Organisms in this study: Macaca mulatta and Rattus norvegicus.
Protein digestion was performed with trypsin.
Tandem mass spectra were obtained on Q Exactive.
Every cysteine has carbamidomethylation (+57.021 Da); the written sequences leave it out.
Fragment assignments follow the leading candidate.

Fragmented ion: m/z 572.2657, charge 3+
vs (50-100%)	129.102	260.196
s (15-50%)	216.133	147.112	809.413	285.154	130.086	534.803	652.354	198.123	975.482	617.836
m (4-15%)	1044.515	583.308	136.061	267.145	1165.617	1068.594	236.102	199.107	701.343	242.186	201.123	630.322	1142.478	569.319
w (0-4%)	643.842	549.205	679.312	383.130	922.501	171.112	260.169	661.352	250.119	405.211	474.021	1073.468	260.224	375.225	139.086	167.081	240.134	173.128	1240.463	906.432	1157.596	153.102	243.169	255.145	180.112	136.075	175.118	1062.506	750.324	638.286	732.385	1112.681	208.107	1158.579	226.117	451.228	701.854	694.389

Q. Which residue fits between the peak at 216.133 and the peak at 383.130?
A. The step is 166.997; serine (S) with phosphorylation has residue mass 166.998 and matches it.

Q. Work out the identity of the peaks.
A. 147.112 y1 +K; 260.196 y2 +L; 375.225 y3 +D; 1068.594 y9; 534.803 y9^2+; 750.324 y12^2+ +S(ph)PS(ph); 216.133 b2 +SK; 383.130 b3 +S(ph); 129.102 y1-18; 130.086 y1-17; 242.186 y2-18; 243.169 y2-17; 569.319 y10-98^2+; 617.836 y11-98^2+; 701.343 y12-98^2+; 198.123 b2-18; 199.107 b2-17; 285.154 b3-98; 549.205 b5-98; 679.312 b12-98^2+; 694.389 internal PPRLTE

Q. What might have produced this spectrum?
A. SKS(ph)PS(ph)PPRLTEDLK
P(correct): 99%

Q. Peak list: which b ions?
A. b2 and b3.